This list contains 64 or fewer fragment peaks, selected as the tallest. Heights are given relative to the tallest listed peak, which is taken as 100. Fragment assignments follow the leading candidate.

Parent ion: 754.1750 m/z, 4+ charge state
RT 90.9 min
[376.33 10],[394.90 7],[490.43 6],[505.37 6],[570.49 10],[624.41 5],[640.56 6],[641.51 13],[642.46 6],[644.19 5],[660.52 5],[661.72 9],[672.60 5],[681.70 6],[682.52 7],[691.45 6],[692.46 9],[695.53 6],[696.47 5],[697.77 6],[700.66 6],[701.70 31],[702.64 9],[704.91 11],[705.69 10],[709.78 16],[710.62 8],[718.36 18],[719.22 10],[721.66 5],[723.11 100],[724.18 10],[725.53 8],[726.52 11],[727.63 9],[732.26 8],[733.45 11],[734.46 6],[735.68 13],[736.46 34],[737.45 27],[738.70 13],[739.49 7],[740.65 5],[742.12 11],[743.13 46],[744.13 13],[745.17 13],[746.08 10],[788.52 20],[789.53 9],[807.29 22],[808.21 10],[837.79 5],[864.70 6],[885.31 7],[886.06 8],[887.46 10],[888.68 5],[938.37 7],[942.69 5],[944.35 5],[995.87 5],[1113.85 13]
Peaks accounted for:
| m/z | ion |
|---|---|
| 376.33 | y1 |
| 505.37 | y2 |
| 691.45 | y3 |
| 788.52 | y4 |
| 723.11 | y8(2+) |
| 807.29 | y10(2+) |
| 864.70 | y11(2+) |
| 709.78 | y14(3+) |
| 490.43 | b2 |
| 660.52 | b4 |
| 887.46 | b6 |
| 570.49 | b8(2+) |
| 701.70 | b10(2+) |
| 1113.85 | b16(2+) |
| 743.13 | b16(3+) |
| 692.46 | b10-H2O(2+) |
| 789.53 | y4 13C |
Putative peptide: (+229.16)-FLLGNLHDFDPAK(+229.16)DALPWEK(+229.16)
Probability: 0.99
Modified residues: a TMT 6/10/11-plex tag on the N-terminus, a TMT 6/10/11-plex tag on K13 and a TMT 6/10/11-plex tag on K20; Precursor mass error: +0.9 ppm; Bonds covered: 11 of 19; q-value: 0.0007; Organism: Synechococcus sp.; Precursor neutral mass: 3012.671 Da; Residues whose order the peaks leave open: F1-L2, L3-G4, N5-L6, H7-D8, P11-A12, K13-L16

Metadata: The sample material stems from Synechococcus elongatus PCC 7942 = FACHB-805. Conditions of this sample: strain: PCC 7942; time: dawn; extract: soluble supernatant fraction. Cleaved with trypsin. Instrument: Orbitrap Fusion Lumos (fragmentation by CID). Expect fragment mass errors of up to 0.5 m/z.